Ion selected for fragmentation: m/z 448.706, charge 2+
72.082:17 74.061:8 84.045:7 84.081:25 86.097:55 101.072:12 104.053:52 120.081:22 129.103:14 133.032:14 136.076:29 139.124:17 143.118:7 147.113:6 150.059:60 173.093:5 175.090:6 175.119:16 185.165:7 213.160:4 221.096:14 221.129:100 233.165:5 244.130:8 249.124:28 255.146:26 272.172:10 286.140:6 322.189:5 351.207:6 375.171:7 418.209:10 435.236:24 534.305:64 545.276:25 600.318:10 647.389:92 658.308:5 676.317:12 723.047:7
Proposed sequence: KDLGMMAM
Match confidence: confident, 98%
Mods: none
Chemical formula: C36H65N9O11S3
Monoisotopic mass: 895.3966 Da
Matched intensity: 31%
Backbone bonds with an ion: 4 of 7
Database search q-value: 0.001
Specificity: one end was not made by the enzyme
Ions assigned: 150.06 y1, 221.10 y2, 244.13 b2, 545.28 b5, 676.32 b6, 658.31 b6-18, 286.14 int DLG, 84.08 imm. K-17, 86.10 imm. L/I, 104.05 imm. M

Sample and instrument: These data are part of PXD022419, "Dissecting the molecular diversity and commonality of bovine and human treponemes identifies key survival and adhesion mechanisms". Enzyme used for proteolysis: trypsin. Source instrument: Q Exactive.